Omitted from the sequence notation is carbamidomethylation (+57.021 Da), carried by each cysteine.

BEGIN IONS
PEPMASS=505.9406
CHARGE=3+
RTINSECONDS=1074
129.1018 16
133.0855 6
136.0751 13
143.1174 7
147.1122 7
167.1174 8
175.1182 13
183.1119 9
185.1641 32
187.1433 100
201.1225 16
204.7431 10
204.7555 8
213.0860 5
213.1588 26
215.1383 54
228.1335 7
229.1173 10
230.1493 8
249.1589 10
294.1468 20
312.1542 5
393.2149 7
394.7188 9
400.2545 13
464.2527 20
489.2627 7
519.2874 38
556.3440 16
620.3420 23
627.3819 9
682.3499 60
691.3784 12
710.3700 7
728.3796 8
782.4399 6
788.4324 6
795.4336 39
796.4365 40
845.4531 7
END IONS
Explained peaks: 147.1122 y1 +K, 294.1468 y2 +M[+15.9949], 393.2149 y3 +V, 464.2527 y4 +A, 620.3420 y6 +GV, 691.3784 y7 +A, 788.4324 y8 +P, 394.7188 y8²⁺, 845.4531 y9 +G, 213.1588 b2 +VL, 728.3796 b7, 129.1018 y1-H2O, 230.1493 y2-CH4SO, 400.2545 y4-CH4SO, 556.3440 y6-CH4SO, 627.3819 y7-CH4SO, 710.3700 b7-H2O, 185.1641 a2, 228.1335 int AGV
What it could be:
1. VLVETEGPAGVAVM[+15.9949]K (confidence 0.99)
Mods: oxidation on M14 | Theoretical neutral mass: 1514.8014 Da | Mass error: -1.0 ppm | Matched intensity: 35% | Backbone bonds with an ion: 9 of 14 | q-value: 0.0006 | Taxon: Mus musculus | Observed mass: 1514.800 Da | Residues whose order the peaks leave open: V1-L2, V3-E6, G10-V11

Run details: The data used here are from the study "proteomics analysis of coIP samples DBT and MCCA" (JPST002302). The biological source of the sample is Mus musculus. Experimental condition: genotype: wild type; treatment: anti-MCCA antibody pull-down. Peptides were produced with trypsin as the protease. The instrument was Q Exactive, and the fragmentation method was HCD.